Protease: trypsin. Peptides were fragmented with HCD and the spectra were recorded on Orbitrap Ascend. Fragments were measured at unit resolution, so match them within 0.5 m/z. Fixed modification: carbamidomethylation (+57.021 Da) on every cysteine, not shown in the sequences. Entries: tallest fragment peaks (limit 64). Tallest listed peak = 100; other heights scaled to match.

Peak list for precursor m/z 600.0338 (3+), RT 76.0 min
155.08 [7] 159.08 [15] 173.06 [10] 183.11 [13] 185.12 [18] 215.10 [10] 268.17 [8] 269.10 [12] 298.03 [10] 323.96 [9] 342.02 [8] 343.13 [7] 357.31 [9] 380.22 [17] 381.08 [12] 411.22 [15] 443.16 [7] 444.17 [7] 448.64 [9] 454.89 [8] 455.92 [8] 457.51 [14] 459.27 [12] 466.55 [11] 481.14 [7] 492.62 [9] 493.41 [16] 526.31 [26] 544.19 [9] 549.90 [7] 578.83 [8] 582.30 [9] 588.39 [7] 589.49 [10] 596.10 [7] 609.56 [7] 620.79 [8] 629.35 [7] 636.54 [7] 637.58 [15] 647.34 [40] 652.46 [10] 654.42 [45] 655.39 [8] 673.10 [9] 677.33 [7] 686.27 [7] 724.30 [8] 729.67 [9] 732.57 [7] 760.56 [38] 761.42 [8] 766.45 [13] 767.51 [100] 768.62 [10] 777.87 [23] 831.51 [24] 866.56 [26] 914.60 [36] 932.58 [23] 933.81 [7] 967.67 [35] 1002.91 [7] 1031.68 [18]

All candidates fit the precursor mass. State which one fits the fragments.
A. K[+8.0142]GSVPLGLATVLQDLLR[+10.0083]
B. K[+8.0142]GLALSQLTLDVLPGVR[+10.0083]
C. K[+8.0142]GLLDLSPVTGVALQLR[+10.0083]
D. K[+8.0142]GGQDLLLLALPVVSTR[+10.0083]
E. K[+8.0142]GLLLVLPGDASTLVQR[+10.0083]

K[+8.0142]GSVPLGLATVLQDLLR[+10.0083] (A). The b and y ion matches total 18 for A, 5 for B, 6 for C, 4 for D and 4 for E.

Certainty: 99%
Peak annotations: 185.12 is y1, 380.22 is b4, 411.22 is y3, 459.27 is b5-H2O, 526.31 is y4, 629.35 is b7-H2O, 647.34 is b7, 652.46 is y12-H2O++, 654.42 is y5, 655.39 is y5 iso1, 760.56 is b8, 761.42 is b8 iso1, 767.51 is y6, 768.62 is y6 iso1, 831.51 is b9 or y16++, 866.56 is y7, 914.60 is b10-H2O, 932.58 is b10, 967.67 is y8, 1031.68 is b11